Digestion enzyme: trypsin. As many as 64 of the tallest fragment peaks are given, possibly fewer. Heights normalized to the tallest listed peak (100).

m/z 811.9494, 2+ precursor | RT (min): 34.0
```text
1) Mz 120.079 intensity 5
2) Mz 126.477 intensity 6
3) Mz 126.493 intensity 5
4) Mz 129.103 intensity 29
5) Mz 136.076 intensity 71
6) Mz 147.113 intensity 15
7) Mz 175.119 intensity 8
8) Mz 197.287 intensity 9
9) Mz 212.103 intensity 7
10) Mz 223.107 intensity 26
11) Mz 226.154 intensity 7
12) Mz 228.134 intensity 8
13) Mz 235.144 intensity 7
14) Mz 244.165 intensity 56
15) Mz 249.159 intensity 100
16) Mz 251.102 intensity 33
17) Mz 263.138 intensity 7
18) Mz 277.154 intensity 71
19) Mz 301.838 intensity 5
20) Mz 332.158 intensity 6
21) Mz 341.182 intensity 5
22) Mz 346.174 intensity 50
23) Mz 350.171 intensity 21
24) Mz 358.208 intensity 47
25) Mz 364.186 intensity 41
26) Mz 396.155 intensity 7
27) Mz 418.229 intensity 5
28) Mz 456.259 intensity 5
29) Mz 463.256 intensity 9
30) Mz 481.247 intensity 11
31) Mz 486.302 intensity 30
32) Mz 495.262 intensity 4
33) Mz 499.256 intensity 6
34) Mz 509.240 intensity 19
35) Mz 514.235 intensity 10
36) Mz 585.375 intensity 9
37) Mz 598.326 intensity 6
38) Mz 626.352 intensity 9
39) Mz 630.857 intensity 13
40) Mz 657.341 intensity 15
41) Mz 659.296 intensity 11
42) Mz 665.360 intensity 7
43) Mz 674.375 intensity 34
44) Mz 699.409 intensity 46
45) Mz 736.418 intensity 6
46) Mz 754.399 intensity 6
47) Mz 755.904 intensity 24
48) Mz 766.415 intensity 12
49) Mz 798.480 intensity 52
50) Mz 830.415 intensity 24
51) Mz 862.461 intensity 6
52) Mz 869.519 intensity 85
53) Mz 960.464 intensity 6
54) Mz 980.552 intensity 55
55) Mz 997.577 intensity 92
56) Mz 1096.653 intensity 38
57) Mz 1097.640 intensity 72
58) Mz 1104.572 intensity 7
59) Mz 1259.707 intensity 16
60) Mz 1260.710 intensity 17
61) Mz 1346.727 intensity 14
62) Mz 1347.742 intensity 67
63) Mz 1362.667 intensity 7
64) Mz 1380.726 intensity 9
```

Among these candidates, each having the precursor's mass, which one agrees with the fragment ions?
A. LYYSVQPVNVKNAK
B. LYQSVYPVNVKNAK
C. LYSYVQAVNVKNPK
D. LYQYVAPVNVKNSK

(C)
Compare the matched b and y ions: 6 for A, 4 for B, 13 for C and 3 for D.

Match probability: 99%
Ion assignments: y1-18 = 129.103 | Y immonium = 136.076 | y1 = 147.113 | internal-NP = 212.103 | internal-YS-28 = 223.107 | y2-18 = 226.154 | internal-VQ = 228.134 | internal-YV-28 = 235.144 | y2 = 244.165 | a2 = 249.159 | internal-YS = 251.102 | internal-YV = 263.138 | b2 = 277.154 | internal-SYV-18 = 332.158 | y3-17 = 341.182 | b3-18 = 346.174 | internal-SYV = 350.171 | y3 = 358.208 | b3 = 364.186 | internal-NVKN = 456.259 | y4 = 486.302 | b4-18 = 509.240 | y5 = 585.375 | y12-17(2+) = 665.360 | y6 = 699.409 | y7 = 798.480 | y8 = 869.519 | y9-17 = 980.552 | y9 = 997.577 | y10 = 1096.653 | y11 = 1259.707 | y11 isotope = 1260.710